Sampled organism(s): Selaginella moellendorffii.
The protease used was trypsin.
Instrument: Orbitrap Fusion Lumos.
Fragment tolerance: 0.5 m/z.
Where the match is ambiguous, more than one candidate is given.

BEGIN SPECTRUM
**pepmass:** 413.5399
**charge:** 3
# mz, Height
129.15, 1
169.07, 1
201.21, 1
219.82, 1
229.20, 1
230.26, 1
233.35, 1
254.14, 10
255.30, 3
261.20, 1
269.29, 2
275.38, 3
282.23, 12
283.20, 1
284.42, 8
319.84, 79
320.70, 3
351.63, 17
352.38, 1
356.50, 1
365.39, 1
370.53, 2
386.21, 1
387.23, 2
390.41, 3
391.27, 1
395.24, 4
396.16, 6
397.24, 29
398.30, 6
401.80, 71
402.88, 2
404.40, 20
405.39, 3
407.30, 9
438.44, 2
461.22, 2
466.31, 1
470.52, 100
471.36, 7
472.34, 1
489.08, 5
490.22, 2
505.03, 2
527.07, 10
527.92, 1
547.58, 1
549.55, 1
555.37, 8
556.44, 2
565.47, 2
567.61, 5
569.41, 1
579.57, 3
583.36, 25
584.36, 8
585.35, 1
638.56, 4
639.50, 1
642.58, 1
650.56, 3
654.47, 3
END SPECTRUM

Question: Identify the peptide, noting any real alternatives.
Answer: EGIDWAEYKK
Est. probability: 99%

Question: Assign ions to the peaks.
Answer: 438.44 y(3), 284.42 y(4)²⁺, 319.84 y(5)²⁺, 470.52 y(7)²⁺, 527.07 y(8)²⁺, 351.63 y(8)³⁺, 555.37 y(9)²⁺, 282.23 b(3)-H2O, 397.24 b(4)-H2O, 583.36 b(5)-H2O, 398.30 b(4)-H2O 13C, 584.36 b(5)-H2O 13C

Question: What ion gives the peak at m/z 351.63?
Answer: mz=351.63; ion=y(8)³⁺; description=the last 8 residues (IDWAEYKK), charge 3+

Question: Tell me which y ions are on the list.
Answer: y3, y4, y5, y7, y8 and y9.